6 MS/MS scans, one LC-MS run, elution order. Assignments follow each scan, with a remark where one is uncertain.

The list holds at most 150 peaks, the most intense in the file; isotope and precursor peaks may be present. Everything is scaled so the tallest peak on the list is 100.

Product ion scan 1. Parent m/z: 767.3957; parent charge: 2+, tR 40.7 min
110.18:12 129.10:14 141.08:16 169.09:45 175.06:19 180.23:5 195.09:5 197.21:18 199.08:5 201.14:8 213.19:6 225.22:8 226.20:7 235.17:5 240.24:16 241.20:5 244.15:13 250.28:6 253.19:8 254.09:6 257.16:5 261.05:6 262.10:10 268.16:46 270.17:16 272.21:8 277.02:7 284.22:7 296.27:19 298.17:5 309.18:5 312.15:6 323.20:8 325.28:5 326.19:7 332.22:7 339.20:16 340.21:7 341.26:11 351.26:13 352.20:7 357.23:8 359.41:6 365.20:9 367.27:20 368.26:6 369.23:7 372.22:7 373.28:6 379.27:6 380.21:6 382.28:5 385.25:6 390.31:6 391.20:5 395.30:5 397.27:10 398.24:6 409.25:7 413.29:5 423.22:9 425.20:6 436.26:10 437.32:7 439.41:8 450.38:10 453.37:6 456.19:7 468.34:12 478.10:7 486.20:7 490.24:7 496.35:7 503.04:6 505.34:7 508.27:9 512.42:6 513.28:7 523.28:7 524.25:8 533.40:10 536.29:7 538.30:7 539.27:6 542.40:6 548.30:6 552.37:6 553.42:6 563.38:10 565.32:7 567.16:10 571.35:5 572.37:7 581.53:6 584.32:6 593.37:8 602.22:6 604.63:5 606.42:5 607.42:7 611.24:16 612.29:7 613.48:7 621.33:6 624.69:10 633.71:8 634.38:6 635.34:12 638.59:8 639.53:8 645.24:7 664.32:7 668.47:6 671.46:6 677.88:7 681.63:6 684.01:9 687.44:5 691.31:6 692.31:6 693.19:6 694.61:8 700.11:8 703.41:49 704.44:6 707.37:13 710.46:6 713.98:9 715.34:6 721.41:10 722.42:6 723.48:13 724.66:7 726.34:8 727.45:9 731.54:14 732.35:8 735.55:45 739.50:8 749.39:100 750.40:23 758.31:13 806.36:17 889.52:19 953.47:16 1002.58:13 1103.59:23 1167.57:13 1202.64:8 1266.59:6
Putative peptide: APVVTIM(ox)GH(cam)VDHGK
Probability: 55%
Lower-ranked matches: APVVTIM(ox)GHVD(cam)HGK [15%]; anything else [30%]
Peak labels (first sequence): 110.18 [imm H]; 129.10 [y1-H2O]; 141.08 [a2]; 169.09 [b2]; 240.24 [a3]; 268.16 [b3]; 323.20 [y3-H2O]; 339.20 [a4]; 341.26 [y3]; 367.27 [b4]; 368.26 [b4+i]; 450.38 [b5-H2O]; 456.19 [y4]; 468.34 [b5]; 538.30 [y5-NH3]; 553.42 [a6]; 563.38 [b6-H2O]; 581.53 [b6]; 710.46 [b7-H2O]; 749.39 [y6]; 750.40 [y6+i]; 758.31 [precursor-H2O(2+)]; 806.36 [y7]; 953.47 [y8]; 1167.57 [y10]; 1266.59 [y11]

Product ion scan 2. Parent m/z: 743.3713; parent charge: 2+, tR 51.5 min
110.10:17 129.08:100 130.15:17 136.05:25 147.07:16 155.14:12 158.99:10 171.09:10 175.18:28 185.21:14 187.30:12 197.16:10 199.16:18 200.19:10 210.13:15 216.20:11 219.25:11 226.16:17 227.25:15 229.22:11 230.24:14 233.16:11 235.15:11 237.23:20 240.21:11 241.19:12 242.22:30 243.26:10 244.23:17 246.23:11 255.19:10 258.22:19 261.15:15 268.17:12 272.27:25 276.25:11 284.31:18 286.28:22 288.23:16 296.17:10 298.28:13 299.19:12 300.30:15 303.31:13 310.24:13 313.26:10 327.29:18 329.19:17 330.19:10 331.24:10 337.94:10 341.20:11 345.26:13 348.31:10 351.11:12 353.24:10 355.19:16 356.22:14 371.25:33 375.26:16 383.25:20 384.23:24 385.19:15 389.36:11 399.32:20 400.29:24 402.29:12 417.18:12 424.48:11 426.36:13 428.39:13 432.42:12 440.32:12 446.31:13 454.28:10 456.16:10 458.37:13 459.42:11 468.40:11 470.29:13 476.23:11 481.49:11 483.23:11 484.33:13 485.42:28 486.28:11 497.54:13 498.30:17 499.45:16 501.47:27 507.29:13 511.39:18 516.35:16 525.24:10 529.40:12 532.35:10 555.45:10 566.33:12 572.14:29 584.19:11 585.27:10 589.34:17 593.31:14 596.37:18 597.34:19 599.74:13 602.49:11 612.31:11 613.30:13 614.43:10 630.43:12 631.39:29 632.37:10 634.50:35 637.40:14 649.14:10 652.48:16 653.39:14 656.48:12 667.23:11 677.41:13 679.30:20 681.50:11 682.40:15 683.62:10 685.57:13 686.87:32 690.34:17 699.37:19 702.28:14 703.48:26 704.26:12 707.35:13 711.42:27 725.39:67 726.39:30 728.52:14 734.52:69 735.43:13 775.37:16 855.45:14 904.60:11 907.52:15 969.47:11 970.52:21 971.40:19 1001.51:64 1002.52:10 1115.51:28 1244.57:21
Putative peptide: IKENPEADW(diox)VPR
Probability: 85%
Lower-ranked matches: anything else [15%]
Peak labels: 175.18 [y1]; 242.22 [b2]; 255.19 [y2-NH3]; 272.27 [y2]; 353.24 [b3-H2O or y3-H2O]; 371.25 [y3 or b3]; 589.34 [y4]; 686.87 [y11(2+)]; 711.42 [b6]; 734.52 [precursor-H2O(2+)]; 775.37 [y6]; 1001.51 [y8]; 1002.52 [y8+i]; 1115.51 [y9 or b9]; 1244.57 [y10]

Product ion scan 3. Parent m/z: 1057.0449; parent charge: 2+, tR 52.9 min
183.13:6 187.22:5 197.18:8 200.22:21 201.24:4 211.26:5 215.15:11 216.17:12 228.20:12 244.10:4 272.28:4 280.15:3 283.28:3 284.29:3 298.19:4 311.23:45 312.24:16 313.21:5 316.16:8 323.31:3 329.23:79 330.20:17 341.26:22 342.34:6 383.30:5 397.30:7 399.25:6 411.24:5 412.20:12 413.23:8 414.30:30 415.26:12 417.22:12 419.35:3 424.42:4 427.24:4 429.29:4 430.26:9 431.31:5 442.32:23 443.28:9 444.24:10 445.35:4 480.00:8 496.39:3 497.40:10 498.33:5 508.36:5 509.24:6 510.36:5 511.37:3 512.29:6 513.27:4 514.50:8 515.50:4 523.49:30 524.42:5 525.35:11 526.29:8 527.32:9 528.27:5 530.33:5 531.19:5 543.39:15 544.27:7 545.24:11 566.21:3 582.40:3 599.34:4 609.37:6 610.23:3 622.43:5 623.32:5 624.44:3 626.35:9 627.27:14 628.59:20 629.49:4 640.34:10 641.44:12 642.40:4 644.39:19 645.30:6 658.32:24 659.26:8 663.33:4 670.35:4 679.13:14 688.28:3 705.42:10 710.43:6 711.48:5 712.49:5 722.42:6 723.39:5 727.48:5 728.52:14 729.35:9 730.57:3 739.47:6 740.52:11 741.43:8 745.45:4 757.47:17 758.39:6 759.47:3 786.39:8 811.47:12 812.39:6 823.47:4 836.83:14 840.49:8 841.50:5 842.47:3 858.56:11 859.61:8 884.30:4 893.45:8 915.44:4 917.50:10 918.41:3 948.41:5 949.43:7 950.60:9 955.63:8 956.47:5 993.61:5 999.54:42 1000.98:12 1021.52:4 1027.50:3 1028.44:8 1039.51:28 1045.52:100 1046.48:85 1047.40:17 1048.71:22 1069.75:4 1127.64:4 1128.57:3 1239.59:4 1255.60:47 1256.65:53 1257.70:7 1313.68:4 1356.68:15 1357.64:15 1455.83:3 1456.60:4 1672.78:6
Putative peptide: ITNITDVTPIPHN(-nh3)GC(cam)RPPK
Probability: 70%
Lower-ranked matches: anything else [30%]
Peak labels: 187.22 [a2]; 197.18 [b2-H2O]; 215.15 [b2]; 244.10 [y2]; 311.23 [b3-H2O]; 323.31 [y3-H2O]; 329.23 [b3]; 341.26 [y3]; 414.30 [a4]; 442.32 [b4]; 443.28 [b4+i]; 497.40 [y4]; 523.49 [y9(2+)]; 525.35 [b5-H2O]; 543.39 [b5]; 544.27 [b5+i]; 628.59 [y11(2+)]; 640.34 [b6-H2O or y5-NH3]; 641.44 [b6-NH3]; 642.40 [b6-NH3+i]; 658.32 [b6]; 659.26 [b6+i]; 679.13 [y12(2+)]; 728.52 [y13(2+)]; 739.47 [b7-H2O]; 740.52 [b7-NH3]; 757.47 [b7]; 758.39 [b7+i]; 811.47 [y7]; 812.39 [y7+i]; 840.49 [b8-H2O]; 858.56 [b8]; 859.61 [b8+i]; 893.45 [y16(2+)]; 948.41 [y8]; 955.63 [b9]; 956.47 [b9+i]; 1027.50 [y9-H2O]; 1045.52 [y9]; 1255.60 [y11]; 1356.68 [y12]; 1357.64 [y12+i]; 1455.83 [y13]

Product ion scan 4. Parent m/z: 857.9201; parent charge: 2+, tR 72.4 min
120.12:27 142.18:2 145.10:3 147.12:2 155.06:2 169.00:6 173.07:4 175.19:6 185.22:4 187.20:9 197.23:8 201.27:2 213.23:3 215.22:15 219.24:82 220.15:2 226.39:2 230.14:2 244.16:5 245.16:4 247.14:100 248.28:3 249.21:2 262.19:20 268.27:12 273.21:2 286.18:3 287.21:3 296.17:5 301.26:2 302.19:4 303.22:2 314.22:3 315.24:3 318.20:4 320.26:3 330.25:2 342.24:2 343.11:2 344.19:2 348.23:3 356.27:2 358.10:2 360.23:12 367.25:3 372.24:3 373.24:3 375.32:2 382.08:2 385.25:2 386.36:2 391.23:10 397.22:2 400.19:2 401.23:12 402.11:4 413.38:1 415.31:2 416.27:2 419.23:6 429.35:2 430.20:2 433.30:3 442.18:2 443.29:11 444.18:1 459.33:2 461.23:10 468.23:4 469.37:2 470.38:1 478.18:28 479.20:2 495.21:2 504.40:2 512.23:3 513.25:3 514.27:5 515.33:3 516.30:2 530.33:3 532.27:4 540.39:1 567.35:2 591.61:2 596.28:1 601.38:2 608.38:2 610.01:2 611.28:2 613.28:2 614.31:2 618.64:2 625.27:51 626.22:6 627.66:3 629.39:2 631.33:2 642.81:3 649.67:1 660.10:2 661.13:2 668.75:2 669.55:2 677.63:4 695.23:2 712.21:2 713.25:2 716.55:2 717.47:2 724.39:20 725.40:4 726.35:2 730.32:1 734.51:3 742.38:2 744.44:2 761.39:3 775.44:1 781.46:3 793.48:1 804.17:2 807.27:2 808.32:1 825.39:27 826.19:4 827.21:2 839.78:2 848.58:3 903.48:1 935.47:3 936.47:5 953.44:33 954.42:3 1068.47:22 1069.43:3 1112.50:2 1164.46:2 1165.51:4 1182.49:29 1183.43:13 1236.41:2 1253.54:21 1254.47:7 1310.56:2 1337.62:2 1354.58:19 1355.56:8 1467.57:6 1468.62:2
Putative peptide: FVITANDQTVFSESR as its M+1 isotope
Probability: 90%
Lower-ranked matches: none in contention
Peak labels: 175.19 [y1]; 219.24 [a2]; 244.16 [y2-H2O]; 247.14 [b2]; 262.19 [y2]; 342.24 [b3-H2O]; 360.23 [b3]; 373.24 [y3-H2O]; 391.23 [y3]; 433.30 [a4]; 443.29 [b4-H2O]; 444.18 [b4-H2O+i]; 461.23 [b4]; 478.18 [y4]; 479.20 [y4+i]; 514.27 [b5-H2O]; 532.27 [b5]; 625.27 [y5]; 626.22 [y5+i]; 724.39 [y6]; 725.40 [y6+i]; 761.39 [b7]; 825.39 [y7]; 826.19 [y7+i]; 935.47 [y8-H2O]; 936.47 [y8-NH3]; 953.44 [y8]; 954.42 [y8+i]; 1068.47 [y9]; 1069.43 [y9+i]; 1164.46 [y10-H2O]; 1165.51 [y10-NH3]; 1182.49 [y10]; 1183.43 [y10+i]; 1253.54 [y11]; 1254.47 [y11+i]; 1337.62 [y12-NH3]; 1354.58 [y12]; 1355.56 [y12+i]

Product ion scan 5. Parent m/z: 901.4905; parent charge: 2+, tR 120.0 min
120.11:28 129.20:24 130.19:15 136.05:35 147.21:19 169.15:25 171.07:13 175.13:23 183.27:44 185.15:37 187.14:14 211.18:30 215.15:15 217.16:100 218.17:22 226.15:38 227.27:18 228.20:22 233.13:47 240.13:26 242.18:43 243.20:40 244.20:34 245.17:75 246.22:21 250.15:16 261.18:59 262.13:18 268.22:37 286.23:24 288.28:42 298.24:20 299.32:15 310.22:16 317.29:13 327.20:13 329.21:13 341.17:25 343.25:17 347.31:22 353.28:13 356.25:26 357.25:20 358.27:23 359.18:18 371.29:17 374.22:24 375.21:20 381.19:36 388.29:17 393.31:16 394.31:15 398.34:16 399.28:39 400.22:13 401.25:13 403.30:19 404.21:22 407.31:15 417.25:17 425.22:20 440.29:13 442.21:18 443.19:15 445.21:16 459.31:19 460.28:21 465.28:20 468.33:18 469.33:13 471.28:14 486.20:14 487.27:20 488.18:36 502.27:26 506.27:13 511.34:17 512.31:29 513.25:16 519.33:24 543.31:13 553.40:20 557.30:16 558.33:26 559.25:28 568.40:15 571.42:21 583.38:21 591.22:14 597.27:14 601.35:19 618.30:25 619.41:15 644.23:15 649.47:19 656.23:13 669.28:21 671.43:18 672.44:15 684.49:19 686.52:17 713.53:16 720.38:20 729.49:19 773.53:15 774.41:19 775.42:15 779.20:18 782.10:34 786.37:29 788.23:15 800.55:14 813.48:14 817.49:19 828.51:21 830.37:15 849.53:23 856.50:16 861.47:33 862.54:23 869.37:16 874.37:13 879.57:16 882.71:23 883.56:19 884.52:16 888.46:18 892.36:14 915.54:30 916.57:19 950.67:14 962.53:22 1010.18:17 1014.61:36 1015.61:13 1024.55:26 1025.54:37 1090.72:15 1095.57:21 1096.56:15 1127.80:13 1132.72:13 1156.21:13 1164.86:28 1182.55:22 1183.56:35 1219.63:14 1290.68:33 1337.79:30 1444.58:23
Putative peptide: (ac)-AATILAEQLEAFVDLR
Probability: 40%
Lower-ranked matches: anything else [60%]
Peak labels: 120.11 [imm F]; 175.13 [y1]; 185.15 [b2]; 268.22 [b3-H2O]; 286.23 [b3]; 288.28 [y2]; 371.29 [a4]; 381.19 [b4-H2O]; 399.28 [b4]; 400.22 [b4+i]; 403.30 [y3]; 502.27 [y4]; 512.31 [b5]; 583.38 [b6]; 649.47 [y5]; 684.49 [a7]; 720.38 [y6]; 849.53 [y7]; 962.53 [y8]; 1090.72 [y9]; 1219.63 [y10]; 1290.68 [y11]

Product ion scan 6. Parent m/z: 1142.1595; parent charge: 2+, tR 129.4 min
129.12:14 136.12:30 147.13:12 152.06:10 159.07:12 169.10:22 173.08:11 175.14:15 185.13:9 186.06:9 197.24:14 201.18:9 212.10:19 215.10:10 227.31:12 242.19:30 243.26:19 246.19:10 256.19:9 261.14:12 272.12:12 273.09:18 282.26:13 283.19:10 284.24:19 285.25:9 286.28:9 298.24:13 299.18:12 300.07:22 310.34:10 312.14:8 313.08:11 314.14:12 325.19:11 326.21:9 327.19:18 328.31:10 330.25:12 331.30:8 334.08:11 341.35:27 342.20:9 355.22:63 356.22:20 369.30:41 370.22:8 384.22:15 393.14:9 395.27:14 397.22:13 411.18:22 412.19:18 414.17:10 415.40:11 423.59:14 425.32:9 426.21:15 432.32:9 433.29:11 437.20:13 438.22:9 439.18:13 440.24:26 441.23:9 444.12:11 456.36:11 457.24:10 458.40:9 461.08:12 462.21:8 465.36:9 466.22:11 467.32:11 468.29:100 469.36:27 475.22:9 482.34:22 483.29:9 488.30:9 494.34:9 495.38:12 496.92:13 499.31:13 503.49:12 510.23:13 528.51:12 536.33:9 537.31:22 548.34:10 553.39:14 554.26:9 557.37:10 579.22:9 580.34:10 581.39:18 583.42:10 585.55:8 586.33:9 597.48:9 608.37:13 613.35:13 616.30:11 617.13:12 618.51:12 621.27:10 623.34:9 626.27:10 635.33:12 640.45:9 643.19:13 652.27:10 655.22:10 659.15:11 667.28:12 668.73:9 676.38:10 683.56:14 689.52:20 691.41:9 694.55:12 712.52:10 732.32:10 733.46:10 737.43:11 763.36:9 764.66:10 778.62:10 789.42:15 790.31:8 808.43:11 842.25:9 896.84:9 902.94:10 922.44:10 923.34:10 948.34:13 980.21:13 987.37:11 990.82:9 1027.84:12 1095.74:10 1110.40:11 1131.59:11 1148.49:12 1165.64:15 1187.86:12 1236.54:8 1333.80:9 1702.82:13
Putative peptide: ILAAVIPALLAAATANAAEIYNK as its M+1 isotope
Probability: 98%
Lower-ranked matches: none in contention
Peak labels: 129.12 [y1-H2O]; 136.12 [imm Y]; 147.13 [y1]; 227.31 [b2]; 261.14 [y2]; 298.24 [b3]; 369.30 [b4]; 370.22 [b4+i]; 468.29 [b5]; 469.36 [b5+i]; 537.31 [y4]; 553.39 [a6]; 581.39 [b6]; 583.42 [y11(2+)]; 737.43 [y6]; 808.43 [y7]; 922.44 [y8]; 1165.64 [y11]; 1236.54 [y12]

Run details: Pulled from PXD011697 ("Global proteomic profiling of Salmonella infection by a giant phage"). Recorded for this sample: organism: Salmonella enterica serovar Typhimurium; material: cells; medium: M9CA medium with glucose. Digestion: trypsin. Analysis was carried out on Orbitrap Fusion Lumos. The fragment scans are low resolution (about ±0.5 m/z).